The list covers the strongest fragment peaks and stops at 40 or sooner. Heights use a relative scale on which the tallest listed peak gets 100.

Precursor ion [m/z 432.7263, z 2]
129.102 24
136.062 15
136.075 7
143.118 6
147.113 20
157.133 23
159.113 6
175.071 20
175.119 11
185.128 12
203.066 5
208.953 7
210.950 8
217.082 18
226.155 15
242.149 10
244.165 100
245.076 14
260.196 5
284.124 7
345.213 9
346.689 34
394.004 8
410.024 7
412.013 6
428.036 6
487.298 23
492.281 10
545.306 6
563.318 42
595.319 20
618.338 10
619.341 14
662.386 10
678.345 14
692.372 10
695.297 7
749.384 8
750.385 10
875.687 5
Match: DSVAFTPK
Conf.: 0.99
Theoretical neutral mass: 863.4389 Da | Precursor mass error: -1.0 ppm | Intensity explained: 45% | Backbone bonds with an ion: 6 of 7 | Order not fixed by the main ion series: D1-S2
Ion assignments: y1-H2O+ 129.102, y1+ 147.113, a2+ 175.071, b2+ 203.066, y2-H2O+ 226.155, y2+ 244.165, b3-H2O+ 284.124, y3+ 345.213, y4+ 492.281, y5-H2O+ 545.306, y5+ 563.318, y6+ 662.386

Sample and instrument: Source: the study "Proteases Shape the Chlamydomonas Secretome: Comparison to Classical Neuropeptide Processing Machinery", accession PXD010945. The sample material stems from Chlamydomonas reinhardtii. The sample: material: soluble secretome of mating gametes; extract: SDS-PAGE gel slice, tryptic digest. Peptides were produced with trypsin as the protease. These spectra were measured on Orbitrap Fusion.